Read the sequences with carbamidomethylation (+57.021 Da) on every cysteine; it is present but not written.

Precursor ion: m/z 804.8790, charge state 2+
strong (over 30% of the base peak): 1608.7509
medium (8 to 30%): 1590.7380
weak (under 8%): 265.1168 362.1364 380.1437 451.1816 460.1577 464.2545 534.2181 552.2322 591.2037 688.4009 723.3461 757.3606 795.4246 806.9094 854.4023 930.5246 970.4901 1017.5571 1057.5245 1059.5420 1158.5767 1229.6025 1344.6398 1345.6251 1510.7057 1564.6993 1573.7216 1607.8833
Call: YTDATSK[hydroxyisobutyryl]YESVMK (confidence 85%) or other (confidence 15%)
Chemical formula: C70H109N15O26S; Calculated monoisotopic mass: 1607.7389 Da; Cleavages seen: 7 of 12; Species: Mus musculus; Residues whose order the peaks leave open: K7-E9, S10-K13
Annotation:
- b2, 265.1168
- b3-H2O, 362.1364
- b3, 380.1437
- b4, 451.1816
- y4, 464.2545
- b5-H2O, 534.2181
- b5, 552.2322
- y12(2+), 723.3461
- y7, 970.4901
- y8, 1057.5245
- y9, 1158.5767
- y10, 1229.6025
- y11, 1344.6398
- p, 1608.7509

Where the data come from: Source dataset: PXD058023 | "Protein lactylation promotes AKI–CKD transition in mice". Sample species: Mus musculus. Recorded for this sample: material: kidney. Protease used: trypsin. Run on timsTOF Pro. Charge deconvolution was applied to those fragments whose charge was readable.